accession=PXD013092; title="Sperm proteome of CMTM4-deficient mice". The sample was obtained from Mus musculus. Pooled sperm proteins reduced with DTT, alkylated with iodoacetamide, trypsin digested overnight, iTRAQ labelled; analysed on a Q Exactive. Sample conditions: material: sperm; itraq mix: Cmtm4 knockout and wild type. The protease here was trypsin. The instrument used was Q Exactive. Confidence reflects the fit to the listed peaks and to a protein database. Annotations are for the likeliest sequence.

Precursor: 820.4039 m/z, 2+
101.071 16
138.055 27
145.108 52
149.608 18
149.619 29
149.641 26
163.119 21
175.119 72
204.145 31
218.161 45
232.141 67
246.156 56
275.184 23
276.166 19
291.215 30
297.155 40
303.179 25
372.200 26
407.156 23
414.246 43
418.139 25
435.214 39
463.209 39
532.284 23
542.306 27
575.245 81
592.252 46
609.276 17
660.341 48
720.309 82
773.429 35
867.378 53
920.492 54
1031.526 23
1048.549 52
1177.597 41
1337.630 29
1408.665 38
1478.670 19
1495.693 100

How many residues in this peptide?
12 amino acid residues.

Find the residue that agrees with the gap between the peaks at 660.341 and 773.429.
They sit 113.088 apart, and that matches leucine or isoleucine (L/I) (residue mass 113.084).

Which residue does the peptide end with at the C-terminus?
R = arginine.

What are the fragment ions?
175.119,y1 +R
276.166,y2 +T
532.284,y4 +QQ
660.341,y5 +Q
773.429,y6 +I
920.492,y7 +F
1048.549,y8 +Q
1177.597,y9 +E
1337.630,y10 +C[Carbamidomethyl]
1408.665,y11 +A
232.141,b1 +[iTRAQ4plex]-S
303.179,b2 +A
463.209,b3 +C[Carbamidomethyl]
592.252,b4 +E
720.309,b5 +Q
867.378,b6 +F
1031.526,y8-NH3
204.145,a1
275.184,a2
435.214,a3
418.139,int. C[Carbamidomethyl]EQ
101.071,imm. Q
145.108,cleaved tag

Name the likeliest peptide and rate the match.
[iTRAQ4plex]-SAC[Carbamidomethyl]EQFIQQQTR
Certainty: 99%
Competing matches: n/a

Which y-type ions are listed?
y1, y2, y4, y5, y6, y7, y8, y9, y10 and y11.

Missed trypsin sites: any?
No site was missed.